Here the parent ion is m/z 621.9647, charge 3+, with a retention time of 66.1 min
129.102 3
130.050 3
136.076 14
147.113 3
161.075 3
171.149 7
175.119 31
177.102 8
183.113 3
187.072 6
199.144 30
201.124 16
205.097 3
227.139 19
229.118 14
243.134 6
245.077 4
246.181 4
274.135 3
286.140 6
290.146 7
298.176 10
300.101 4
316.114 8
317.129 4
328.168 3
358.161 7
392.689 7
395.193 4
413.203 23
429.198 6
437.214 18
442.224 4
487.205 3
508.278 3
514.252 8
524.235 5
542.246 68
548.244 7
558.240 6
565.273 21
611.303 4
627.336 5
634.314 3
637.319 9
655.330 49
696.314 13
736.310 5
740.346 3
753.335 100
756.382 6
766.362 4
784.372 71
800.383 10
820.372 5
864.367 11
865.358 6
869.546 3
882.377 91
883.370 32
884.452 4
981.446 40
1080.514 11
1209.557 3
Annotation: 175.119: y1 +R, 290.146: y2 +D, 437.214: y3 +F, 565.273: y4 +Q, 696.314: y5 +M, 753.335: y6 +G, 882.377: y7 +E, 981.446: y8 +V, 1080.514: y9 +V, 1209.557: y10 +E, 227.139: b2 +(+26)-SL, 298.176: b3 +A, 413.203: b4 +D, 542.246: b5 +E, 655.330: b6 +L, 784.372: b7 +E, 548.244: y4-NH3, 274.135: y4-H2O^2, 736.310: y6-NH3, 864.367: y7-H2O, 865.358: y7-NH3, 395.193: b4-H2O, 524.235: b5-H2O, 637.319: b6-H2O, 766.362: b7-H2O, 199.144: a2, 514.252: a5, 627.336: a6, 756.382: a7, 187.072: internal-AD, 201.124: internal-EV-CO, 229.118: internal-EV, 243.134: internal-EL, 245.077: internal-DE, 286.140: internal-VEG, 316.114: internal-ADE, 317.129: internal-GMQ, 358.161: internal-DEL, 429.198: internal-LADE, 487.205: internal-DELE
Peptide candidates:
1. (+26)-SLADELEVVEGMQFDR - 0.85
2. anything else - 0.15
Mods: an acetaldehyde adduct on the N-terminus | Calculated mass: 1862.8720 Da | Intensity explained: 84% | Backbone bonds with an ion: 14 of 15 | Precursor neutral mass: 1862.872 Da | Order taken from the database: S1-L2

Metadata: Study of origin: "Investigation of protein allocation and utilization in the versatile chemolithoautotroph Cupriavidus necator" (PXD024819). Sample organism: Cupriavidus necator H16. Conditions of this sample: strain: H16 (DSM 428); genome: GCA_000009285.2; material: whole cells; setting: chemostat steady state; medium: minimal medium, ammonium limitation (fructose carbon source); dilution rate: 0.20 per hour. The enzyme used for digestion was trypsin. Mass spectrometer Q Exactive HF, fragmentation HCD.